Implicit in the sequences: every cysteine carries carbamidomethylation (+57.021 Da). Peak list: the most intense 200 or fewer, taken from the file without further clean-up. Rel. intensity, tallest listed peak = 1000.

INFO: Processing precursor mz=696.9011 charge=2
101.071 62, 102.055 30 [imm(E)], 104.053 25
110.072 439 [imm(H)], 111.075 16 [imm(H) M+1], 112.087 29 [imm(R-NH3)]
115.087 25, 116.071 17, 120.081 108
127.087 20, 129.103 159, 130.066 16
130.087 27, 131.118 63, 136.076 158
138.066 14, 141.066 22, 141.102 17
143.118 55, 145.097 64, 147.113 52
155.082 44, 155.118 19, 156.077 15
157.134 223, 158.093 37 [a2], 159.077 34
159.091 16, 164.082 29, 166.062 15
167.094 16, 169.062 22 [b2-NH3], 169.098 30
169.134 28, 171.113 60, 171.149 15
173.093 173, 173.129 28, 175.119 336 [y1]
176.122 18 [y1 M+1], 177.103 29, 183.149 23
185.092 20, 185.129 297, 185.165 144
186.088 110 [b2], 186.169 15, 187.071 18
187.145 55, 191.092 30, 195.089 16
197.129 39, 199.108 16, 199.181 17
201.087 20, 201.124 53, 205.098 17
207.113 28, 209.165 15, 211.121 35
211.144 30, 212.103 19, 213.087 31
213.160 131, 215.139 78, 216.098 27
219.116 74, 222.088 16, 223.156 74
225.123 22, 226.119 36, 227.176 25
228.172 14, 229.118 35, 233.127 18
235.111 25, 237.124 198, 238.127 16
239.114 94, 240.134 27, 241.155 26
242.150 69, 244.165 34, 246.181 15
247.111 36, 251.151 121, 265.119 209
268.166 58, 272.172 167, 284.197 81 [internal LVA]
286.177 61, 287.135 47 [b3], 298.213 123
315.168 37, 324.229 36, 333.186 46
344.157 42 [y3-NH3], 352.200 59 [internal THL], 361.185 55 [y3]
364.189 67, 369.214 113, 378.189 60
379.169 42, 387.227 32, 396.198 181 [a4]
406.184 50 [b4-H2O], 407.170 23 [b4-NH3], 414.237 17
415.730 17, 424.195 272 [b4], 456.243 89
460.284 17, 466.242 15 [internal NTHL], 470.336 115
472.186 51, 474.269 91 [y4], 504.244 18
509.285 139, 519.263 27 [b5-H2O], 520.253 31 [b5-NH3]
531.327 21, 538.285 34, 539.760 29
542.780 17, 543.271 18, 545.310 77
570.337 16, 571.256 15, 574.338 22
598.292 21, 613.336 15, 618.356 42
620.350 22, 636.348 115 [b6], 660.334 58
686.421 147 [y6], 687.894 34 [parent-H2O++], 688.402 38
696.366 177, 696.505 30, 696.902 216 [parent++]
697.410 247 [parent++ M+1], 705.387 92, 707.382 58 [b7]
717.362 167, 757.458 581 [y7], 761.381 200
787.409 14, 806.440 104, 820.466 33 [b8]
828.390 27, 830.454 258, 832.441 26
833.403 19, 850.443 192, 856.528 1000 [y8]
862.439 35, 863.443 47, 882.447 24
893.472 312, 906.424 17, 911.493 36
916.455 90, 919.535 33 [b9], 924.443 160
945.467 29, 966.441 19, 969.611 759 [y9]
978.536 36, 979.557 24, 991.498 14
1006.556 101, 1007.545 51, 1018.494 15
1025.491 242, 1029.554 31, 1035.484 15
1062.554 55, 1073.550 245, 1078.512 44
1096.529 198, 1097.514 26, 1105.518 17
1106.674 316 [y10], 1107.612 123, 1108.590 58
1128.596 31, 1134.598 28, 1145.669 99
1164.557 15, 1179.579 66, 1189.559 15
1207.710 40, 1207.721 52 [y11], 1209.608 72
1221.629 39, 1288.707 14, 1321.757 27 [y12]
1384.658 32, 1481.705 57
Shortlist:
1. ANTHLVALVIGER [near certain]
Modified residues: none | Precursor mass error: -0.6 ppm | Matched intensity: 37% | Bonds covered: 11 of 12 | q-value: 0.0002 | Order not fixed by the main ion series: G11-E12

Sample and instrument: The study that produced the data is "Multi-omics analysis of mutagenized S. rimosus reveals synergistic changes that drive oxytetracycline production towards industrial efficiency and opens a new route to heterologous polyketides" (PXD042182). Biological source: Streptomyces rimosus subsp. rimosus. Conditions of this sample: material: cells. The digestion used trypsin. The instrument was Q Exactive HF. Note that fragments of known charge are reported as if singly charged.